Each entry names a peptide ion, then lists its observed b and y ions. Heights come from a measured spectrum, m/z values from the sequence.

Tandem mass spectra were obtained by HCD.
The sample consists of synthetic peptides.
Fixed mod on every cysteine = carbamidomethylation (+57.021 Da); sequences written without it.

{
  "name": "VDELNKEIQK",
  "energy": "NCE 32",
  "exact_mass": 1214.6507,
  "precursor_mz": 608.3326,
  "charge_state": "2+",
  "msms": {"147.113": [55, "y1"], "215.103": [95, "b2"], "275.171": [28, "y2"], "344.145": [72, "b3"], "380.222": [7, "y6++"], "388.255": [27, "y3"], "414.709": [3, "b7++"], "436.764": [17, "y7++"], "457.229": [10, "b4"], "501.285": [60, "y8++"], "517.298": [29, "y4"], "558.798": [100, "y9++"], "571.272": [7, "b5"], "645.393": [30, "y5"], "699.367": [7, "b6"], "759.436": [83, "y6"], "828.410": [44, "b7"], "872.520": [54, "y7"], "941.494": [32, "b8"], "1001.563": [38, "y8"], "1069.552": [10, "b9"], "1116.589": [38, "y9"]}
}

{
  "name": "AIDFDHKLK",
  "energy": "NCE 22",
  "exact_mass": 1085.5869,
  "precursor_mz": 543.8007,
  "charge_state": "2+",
  "msms": {"147.113": [16, "y1"], "185.128": [37, "b2"], "260.197": [11, "y2"], "300.155": [24, "b3"], "388.292": [7, "y3"], "394.227": [9, "y6++"], "447.224": [2, "b4"], "451.740": [66, "y7++"], "470.748": [4, "b8++"], "508.282": [23, "y8++"], "525.351": [31, "y4"], "562.251": [15, "b5"], "640.378": [16, "y5"], "699.310": [6, "b6"], "787.446": [25, "y6"], "827.405": [13, "b7"], "902.473": [100, "y7"], "940.489": [22, "b8"]}
}

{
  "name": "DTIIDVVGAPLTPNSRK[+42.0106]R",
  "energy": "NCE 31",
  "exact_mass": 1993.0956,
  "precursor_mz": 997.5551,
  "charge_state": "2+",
  "msms": {"175.119": [9, "y1"], "217.082": [4, "b2"], "330.166": [11, "b3"], "443.250": [7, "b4"], "555.823": [13, "y9++"], "558.277": [16, "b5"], "591.341": [4, "y10++"], "619.852": [13, "y11++"], "657.345": [9, "b6"], "669.386": [4, "y12++"], "718.920": [100, "y13++"], "799.453": [6, "y6"], "832.976": [8, "y15++"], "884.472": [2, "b9"], "900.501": [3, "y7"], "940.042": [78, "y17++"], "1094.609": [3, "b11"], "1110.638": [12, "y9"], "1181.675": [3, "y10"], "1238.696": [14, "y11"], "1337.765": [4, "y12"]}
}

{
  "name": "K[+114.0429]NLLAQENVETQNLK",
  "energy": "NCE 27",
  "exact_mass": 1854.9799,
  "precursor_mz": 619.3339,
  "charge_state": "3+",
  "msms": {"147.113": [7, "y1"], "260.197": [5, "y2"], "292.182": [3, "b4++"], "302.177": [2, "y5++"], "327.700": [8, "b5++"], "374.240": [11, "y3"], "391.730": [5, "b6++"], "416.232": [3, "y7++"], "456.251": [7, "b7++"], "470.272": [23, "b3"], "502.298": [10, "y4"], "513.272": [9, "b8++"], "562.807": [13, "b9++"], "583.356": [38, "b4"], "601.804": [1, "y10++"], "603.346": [58, "y5"], "627.328": [4, "b10++"], "654.393": [35, "b5"], "732.389": [100, "y6"], "782.452": [23, "b6"], "831.457": [25, "y7"], "911.495": [12, "b7"], "945.500": [22, "y8"], "1025.537": [15, "b8"], "1074.543": [11, "y9"], "1124.606": [2, "b9"]}
}

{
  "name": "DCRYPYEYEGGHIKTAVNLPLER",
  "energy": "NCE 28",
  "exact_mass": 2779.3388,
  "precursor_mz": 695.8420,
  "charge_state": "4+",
  "msms": {"175.119": [10, "y1"], "257.653": [23, "y4++"], "346.645": [10, "b5++"], "417.246": [3, "y3"], "428.176": [7, "b6++"], "492.698": [13, "b7++"], "514.298": [100, "y4"], "574.229": [7, "b8++"], "595.229": [10, "b4"], "599.660": [7, "y16+++"], "627.382": [13, "y5"], "638.751": [3, "b9++"], "680.648": [3, "b17+++"], "718.662": [3, "b18+++"], "741.425": [23, "y6"], "752.933": [20, "y14++"], "756.357": [10, "b19+++"], "817.455": [13, "y15++"], "840.494": [3, "y7"], "855.345": [7, "b6"], "898.986": [13, "y16++"], "963.508": [7, "y17++"], "984.388": [13, "b7"], "1020.468": [7, "b17++"], "1077.489": [7, "b18++"]}
}

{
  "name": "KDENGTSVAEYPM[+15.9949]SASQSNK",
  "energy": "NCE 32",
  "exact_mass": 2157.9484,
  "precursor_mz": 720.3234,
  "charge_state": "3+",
  "msms": {"147.113": [3, "y1"], "244.129": [2, "b2"], "261.156": [3, "y2"], "348.188": [7, "y3"], "373.172": [1, "b3"], "416.196": [1, "b8++"], "434.695": [1, "y8++"], "451.714": [7, "b9++"], "476.246": [3, "y4"], "483.221": [100, "y9++"], "516.236": [2, "b10++"], "544.236": [1, "b5"], "563.278": [11, "y5"], "564.753": [14, "y10++"], "634.315": [7, "y6"], "645.284": [3, "b6"], "646.294": [1, "b12++"], "721.348": [24, "y7"], "732.316": [10, "b7"], "831.384": [20, "b8"], "868.383": [13, "y8"], "902.421": [30, "b9"], "965.436": [68, "y9"], "1031.464": [50, "b10"], "1128.499": [7, "y10"], "1194.527": [21, "b11"], "1257.542": [2, "y11"], "1328.579": [1, "y12"]}
}

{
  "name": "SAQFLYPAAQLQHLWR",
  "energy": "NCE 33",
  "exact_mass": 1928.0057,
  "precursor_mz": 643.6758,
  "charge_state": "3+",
  "msms": {"159.076": [19, "b2"], "175.119": [9, "y1"], "287.135": [21, "b3"], "361.198": [12, "y2"], "434.203": [9, "b4"], "474.282": [8, "y3"], "490.775": [2, "y7++"], "526.293": [10, "y8++"], "547.287": [3, "b5"], "561.812": [8, "y9++"], "610.338": [100, "y10++"], "611.341": [40, "y4"], "691.870": [32, "y11++"], "739.400": [13, "y5"], "748.412": [4, "y12++"], "821.946": [3, "y13++"], "852.484": [11, "y6"], "877.954": [1, "b15++"], "980.542": [8, "y7"], "1051.580": [9, "y8"], "1122.617": [7, "y9"], "1219.669": [19, "y10"], "1382.733": [2, "y11"]}
}

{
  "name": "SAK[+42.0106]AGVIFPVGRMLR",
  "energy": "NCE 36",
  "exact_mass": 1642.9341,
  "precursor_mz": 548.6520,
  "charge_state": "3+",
  "msms": {"159.076": [7, "b2"], "175.119": [18, "y1"], "329.182": [28, "b3"], "414.747": [13, "y7++"], "488.281": [13, "y8++"], "544.823": [22, "y9++"], "594.358": [10, "y10++"], "622.868": [92, "y11++"], "658.387": [100, "y12++"], "743.440": [35, "y13++"], "828.487": [13, "y7"], "975.556": [6, "y8"], "1088.640": [2, "y9"]}
}

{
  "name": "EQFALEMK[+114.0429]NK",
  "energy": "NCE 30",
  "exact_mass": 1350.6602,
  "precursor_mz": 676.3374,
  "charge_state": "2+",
  "msms": {"147.113": [11, "y1"], "258.108": [63, "b2"], "261.156": [19, "y2"], "405.177": [18, "b3"], "438.734": [3, "y6++"], "474.253": [3, "y7++"], "476.214": [8, "b4"], "503.294": [32, "y3"], "547.787": [9, "y8++"], "589.298": [4, "b5"], "611.816": [2, "y9++"], "634.334": [59, "y4"], "763.377": [98, "y5"], "876.461": [100, "y6"], "947.498": [91, "y7"], "1094.566": [91, "y8"], "1205.562": [2, "b9"]}
}

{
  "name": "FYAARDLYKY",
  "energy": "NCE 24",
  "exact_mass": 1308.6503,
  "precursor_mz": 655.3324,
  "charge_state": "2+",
  "msms": {"182.081": [14, "y1"], "310.176": [26, "y2"], "311.139": [15, "b2"], "382.176": [5, "b3"], "419.216": [2, "b7++"], "473.239": [6, "y3"], "500.267": [5, "y8++"], "564.795": [44, "b9++"], "581.798": [7, "y9++"], "586.324": [7, "y4"], "609.314": [3, "b5"], "701.350": [2, "y5"], "724.341": [12, "b6"], "837.425": [20, "b7"], "857.452": [2, "y6"], "928.489": [4, "y7"], "999.526": [21, "y8"], "1000.489": [100, "b8"], "1128.584": [9, "b9"]}
}

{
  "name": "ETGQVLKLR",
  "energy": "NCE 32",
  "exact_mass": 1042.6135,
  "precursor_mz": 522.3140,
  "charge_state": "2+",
  "msms": {"175.119": [28, "y1"], "231.098": [12, "b2"], "288.203": [27, "y2"], "314.729": [5, "y5++"], "378.758": [5, "y6++"], "407.269": [48, "y7++"], "416.178": [8, "b4"], "416.298": [47, "y3"], "457.793": [43, "y8++"], "515.246": [5, "b5"], "529.382": [100, "y4"], "628.450": [68, "y5"], "756.509": [12, "y6"], "813.531": [57, "y7"], "869.509": [2, "b8"], "914.578": [3, "y8"]}
}

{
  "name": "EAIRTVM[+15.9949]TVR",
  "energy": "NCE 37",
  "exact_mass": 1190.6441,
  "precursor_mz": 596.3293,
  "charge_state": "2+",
  "msms": {"175.119": [100, "y1"], "201.087": [28, "b2"], "274.187": [22, "y2"], "314.171": [4, "b3"], "375.235": [11, "y3"], "470.272": [15, "b4"], "522.270": [4, "y4"], "531.808": [10, "y9++"], "571.320": [5, "b5"], "621.339": [6, "y5"], "670.388": [13, "b6"], "722.387": [15, "y6"], "817.424": [11, "b7"], "918.471": [11, "b8"], "1017.540": [6, "b9"]}
}

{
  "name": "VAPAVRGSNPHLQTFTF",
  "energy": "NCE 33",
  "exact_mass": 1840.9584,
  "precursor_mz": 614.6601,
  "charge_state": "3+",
  "msms": {"166.086": [100, "y1"], "171.113": [27, "b2"], "267.134": [47, "y2"], "268.166": [2, "b3"], "339.203": [1, "b4"], "426.738": [2, "b9++"], "475.264": [2, "b10++"], "543.794": [27, "b11++"], "594.372": [1, "b6"], "600.336": [18, "b12++"], "664.365": [24, "b13++"], "714.889": [14, "b14++"], "787.907": [1, "y14++"], "788.423": [6, "b15++"], "836.434": [11, "y15++"], "838.947": [2, "b16++"], "852.469": [13, "b9"], "871.952": [1, "y16++"], "949.521": [2, "b10"], "990.504": [1, "y8"], "1086.580": [6, "b11"], "1199.664": [4, "b12"]}
}